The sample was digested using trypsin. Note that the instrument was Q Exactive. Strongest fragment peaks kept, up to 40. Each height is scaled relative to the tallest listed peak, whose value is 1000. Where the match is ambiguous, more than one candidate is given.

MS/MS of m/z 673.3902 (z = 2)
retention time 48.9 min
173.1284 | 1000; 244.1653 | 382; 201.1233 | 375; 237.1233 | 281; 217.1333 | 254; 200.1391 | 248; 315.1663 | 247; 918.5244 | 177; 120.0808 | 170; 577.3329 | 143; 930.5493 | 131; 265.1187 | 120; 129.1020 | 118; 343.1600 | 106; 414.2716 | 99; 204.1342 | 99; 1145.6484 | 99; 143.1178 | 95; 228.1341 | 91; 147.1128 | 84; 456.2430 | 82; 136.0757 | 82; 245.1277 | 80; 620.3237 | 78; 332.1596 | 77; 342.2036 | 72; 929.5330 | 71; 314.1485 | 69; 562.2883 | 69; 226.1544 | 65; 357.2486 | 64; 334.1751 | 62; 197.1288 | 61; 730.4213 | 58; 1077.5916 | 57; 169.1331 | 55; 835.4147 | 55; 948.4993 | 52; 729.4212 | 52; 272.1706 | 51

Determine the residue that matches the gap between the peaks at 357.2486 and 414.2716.
Observed difference: 57.0230. Matching residue: glycine (G). Residue mass: 57.0215.

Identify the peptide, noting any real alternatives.
SINIDLIYGLPK (very strong)

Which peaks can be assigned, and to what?
mz,ion
129.1020,y1-H2O
136.0757,imm. Y
147.1128,y1
173.1284,a2
200.1391,internal IN-CO
201.1233,b2
226.1544,y2-H2O
228.1341,internal IN
244.1653,y2
315.1663,b3
334.1751,internal IYG
342.2036,internal IDL
343.1600,internal NID
357.2486,y3
414.2716,y4
456.2430,internal INID
577.3329,y5
918.5244,y8
1145.6484,y10

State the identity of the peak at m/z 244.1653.
The annotation at m/z 244.1653 is y2, which stands for the last 2 residues (PK), charge 1+.

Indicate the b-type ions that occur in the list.
b2 and b3.